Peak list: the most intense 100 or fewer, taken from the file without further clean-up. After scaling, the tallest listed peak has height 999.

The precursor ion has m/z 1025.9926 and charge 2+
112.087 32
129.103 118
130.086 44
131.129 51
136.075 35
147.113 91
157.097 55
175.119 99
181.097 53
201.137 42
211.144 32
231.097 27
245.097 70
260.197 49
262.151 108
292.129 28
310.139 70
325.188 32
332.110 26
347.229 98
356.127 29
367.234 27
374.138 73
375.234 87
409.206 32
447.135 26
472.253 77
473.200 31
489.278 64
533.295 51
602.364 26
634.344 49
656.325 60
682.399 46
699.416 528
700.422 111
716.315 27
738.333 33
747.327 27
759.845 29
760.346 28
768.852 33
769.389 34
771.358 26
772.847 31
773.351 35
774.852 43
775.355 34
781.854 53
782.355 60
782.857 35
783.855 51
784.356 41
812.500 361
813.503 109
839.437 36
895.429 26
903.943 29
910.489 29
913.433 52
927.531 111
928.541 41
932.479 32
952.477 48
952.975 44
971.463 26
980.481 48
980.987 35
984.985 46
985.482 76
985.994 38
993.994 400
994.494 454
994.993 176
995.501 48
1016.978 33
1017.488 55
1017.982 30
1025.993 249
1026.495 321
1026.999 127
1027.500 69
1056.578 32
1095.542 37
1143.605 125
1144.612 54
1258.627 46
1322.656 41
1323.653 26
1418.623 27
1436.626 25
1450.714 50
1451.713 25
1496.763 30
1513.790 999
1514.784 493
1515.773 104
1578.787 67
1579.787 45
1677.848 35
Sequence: M(+15.99)PEVQQNIYYITGESLK, carrying a sodium ion in place of a proton (+21.982 Da) at an undetermined site (90%)
Neutral mass: 2049.971 Da
Peak labels:
| m/z | ion |
|---|---|
| 129.103 | y1-H2O |
| 130.086 | y1-NH3 |
| 136.075 | imm. Y |
| 147.113 | y1 |
| 181.097 | b2-CH4SO |
| 245.097 | b2 |
| 260.197 | y2 |
| 310.139 | b3-CH4SO |
| 347.229 | y3 |
| 356.127 | b3-H2O |
| 374.138 | b3 |
| 409.206 | b4-CH4SO |
| 473.200 | b4 |
| 656.325 | y6 |
| 839.437 | y14++ |
| 895.429 | y15-NH3++ |
| 903.943 | y15++ |
| 932.479 | y8 |
| 952.477 | y16++ |
| 952.975 | y16++ isotope |
| 993.994 | precursor-CH4SO++ |
| 994.494 | precursor-CH4SO++ isotope |
| 994.993 | precursor-CH4SO++ 2nd isotope |
| 995.501 | precursor-CH4SO++ 3rd isotope |
| 1016.978 | precursor-H2O++ |
| 1017.488 | precursor-NH3++ |
| 1017.982 | precursor-NH3++ isotope |
| 1025.993 | precursor++ |
| 1026.495 | precursor++ isotope |
| 1026.999 | precursor++ 2nd isotope |
| 1027.500 | precursor++ 3rd isotope |
| 1095.542 | y9 |
| 1322.656 | y11 |
| 1323.653 | y11 isotope |
| 1450.714 | y12 |
| 1451.713 | y12 isotope |
| 1578.787 | y13 |
| 1579.787 | y13 isotope |
| 1677.848 | y14 |

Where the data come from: Proteins were cut into peptides with trypsin. Fragmentation was carried out by HCD, with Q Exactive as the instrument.